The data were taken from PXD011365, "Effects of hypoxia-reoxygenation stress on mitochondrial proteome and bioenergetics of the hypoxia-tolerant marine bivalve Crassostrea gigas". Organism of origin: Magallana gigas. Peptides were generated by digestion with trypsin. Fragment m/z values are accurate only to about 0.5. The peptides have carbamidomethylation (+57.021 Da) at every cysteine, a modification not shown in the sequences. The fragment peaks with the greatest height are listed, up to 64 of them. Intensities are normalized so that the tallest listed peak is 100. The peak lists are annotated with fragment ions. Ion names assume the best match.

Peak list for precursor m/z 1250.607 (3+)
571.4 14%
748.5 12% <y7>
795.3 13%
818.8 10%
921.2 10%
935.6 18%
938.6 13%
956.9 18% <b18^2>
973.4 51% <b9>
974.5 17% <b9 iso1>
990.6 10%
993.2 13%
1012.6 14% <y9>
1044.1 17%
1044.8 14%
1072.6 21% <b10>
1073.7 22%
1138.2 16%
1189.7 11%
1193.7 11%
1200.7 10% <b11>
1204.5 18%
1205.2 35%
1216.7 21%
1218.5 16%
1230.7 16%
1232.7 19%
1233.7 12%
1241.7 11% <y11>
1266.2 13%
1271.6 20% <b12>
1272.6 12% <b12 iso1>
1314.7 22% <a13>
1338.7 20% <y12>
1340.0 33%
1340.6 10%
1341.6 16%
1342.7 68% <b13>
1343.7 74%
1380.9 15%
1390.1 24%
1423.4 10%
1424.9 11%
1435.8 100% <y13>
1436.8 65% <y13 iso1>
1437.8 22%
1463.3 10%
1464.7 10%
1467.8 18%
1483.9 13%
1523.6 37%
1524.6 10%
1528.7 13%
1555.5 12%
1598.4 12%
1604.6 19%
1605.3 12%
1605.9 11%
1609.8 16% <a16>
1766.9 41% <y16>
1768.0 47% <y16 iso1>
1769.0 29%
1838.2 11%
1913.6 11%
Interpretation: TSPQEYPAVVQAAPTPQFAPYAPPTQYTAGMELDL, probability 90%
Calculated mass: 3748.7971 Da | Backbone bonds with an ion: 12 of 34 | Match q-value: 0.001